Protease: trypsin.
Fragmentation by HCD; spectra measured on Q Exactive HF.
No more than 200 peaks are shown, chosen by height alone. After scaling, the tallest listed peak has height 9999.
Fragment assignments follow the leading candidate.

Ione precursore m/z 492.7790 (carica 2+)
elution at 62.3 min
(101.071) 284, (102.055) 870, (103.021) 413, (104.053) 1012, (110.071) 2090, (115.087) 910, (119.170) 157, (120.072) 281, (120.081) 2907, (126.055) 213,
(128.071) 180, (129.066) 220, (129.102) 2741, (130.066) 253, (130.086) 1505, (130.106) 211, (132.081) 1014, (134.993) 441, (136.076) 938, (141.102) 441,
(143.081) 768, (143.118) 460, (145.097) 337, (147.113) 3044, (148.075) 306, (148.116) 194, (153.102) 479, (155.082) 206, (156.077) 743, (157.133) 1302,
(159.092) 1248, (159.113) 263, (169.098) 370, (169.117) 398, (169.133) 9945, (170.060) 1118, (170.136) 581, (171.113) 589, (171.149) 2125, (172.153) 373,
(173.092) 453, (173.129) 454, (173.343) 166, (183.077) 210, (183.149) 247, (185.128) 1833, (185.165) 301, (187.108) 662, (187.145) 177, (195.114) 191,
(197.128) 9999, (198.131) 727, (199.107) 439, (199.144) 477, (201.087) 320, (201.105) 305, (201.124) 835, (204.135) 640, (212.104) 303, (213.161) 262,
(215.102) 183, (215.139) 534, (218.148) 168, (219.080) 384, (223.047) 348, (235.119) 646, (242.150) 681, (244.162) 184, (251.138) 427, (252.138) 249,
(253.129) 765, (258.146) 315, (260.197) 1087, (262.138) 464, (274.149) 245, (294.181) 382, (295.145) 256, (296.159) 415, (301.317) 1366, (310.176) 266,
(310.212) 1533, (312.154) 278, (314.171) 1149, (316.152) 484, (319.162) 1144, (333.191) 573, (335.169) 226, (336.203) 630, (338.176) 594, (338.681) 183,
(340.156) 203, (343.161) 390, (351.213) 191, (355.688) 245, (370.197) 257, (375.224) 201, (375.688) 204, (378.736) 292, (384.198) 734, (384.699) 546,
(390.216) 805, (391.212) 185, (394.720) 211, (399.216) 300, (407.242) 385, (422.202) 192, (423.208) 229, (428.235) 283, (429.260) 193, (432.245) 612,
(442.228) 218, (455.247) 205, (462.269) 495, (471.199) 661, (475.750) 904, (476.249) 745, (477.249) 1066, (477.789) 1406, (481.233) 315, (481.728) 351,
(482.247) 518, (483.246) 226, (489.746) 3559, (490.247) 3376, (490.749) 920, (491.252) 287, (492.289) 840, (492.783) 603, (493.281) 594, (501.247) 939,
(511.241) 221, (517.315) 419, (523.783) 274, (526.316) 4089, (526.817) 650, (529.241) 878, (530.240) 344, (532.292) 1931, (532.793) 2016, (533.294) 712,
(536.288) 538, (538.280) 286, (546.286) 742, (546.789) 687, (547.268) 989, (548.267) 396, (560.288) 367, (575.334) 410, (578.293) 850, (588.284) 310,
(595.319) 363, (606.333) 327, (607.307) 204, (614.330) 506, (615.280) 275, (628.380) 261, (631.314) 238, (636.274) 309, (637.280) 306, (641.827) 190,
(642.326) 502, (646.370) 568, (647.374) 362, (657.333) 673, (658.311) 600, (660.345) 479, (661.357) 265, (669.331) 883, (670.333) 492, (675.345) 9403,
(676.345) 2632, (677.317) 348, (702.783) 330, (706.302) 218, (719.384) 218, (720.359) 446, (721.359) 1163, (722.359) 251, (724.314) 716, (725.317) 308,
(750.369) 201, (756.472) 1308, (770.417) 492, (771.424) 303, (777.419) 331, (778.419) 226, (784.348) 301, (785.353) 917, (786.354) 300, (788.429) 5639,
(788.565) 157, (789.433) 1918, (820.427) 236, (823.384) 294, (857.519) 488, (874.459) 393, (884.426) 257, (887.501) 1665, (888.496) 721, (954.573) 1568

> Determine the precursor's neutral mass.
It comes to 983.543 Da, via (m/z − 1.00728) × 2.

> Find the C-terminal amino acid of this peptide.
Lysine (K)

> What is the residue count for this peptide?
Residues: 9.

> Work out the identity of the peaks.
y1-H2O: 129.102
y1-NH3: 130.086
y1-H2O iso1: 130.106
y1: 147.113
y1 iso1: 148.116
imm. W: 159.092
a2: 169.133
a2 iso1: 170.136
int. PT-CO: 171.113
int. VL-CO: 185.165
b2: 197.128
b2 iso1: 198.131
int. PT: 199.107
int. VL: 213.161
b3: 310.212
y2: 333.191
y6^2: 338.176
int. PTSG: 343.161
y3: 390.216
y7^2: 394.720
y4: 477.249
int. PTSGW: 529.241
int. PTSGW iso1: 530.240
y5-H2O: 560.288
y5: 578.293
y6-H2O: 657.333
y6: 675.345
y6 iso1: 676.345
y7-H2O: 770.417
y7-H2O iso1: 771.424
y7: 788.429
y7 iso1: 789.433
b8-H2O: 820.427
y8: 887.501

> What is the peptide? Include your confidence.
PVLPTSGWK, 99%

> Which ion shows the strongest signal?
Assignment for m/z 197.128: b2, i.e. the first 2 residues (PV), charge 1+.

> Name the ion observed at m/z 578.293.
The identity of the m/z 578.293 peak is y5: the last 5 residues (TSGWK), charge 1+.

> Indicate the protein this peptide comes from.
Myotubularin-related protein 12 (Mtmr12, Q80TA6), residues 718 to 726.

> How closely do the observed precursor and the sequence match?
Theoretical m/z = 492.7793, thus error = -0.6 ppm.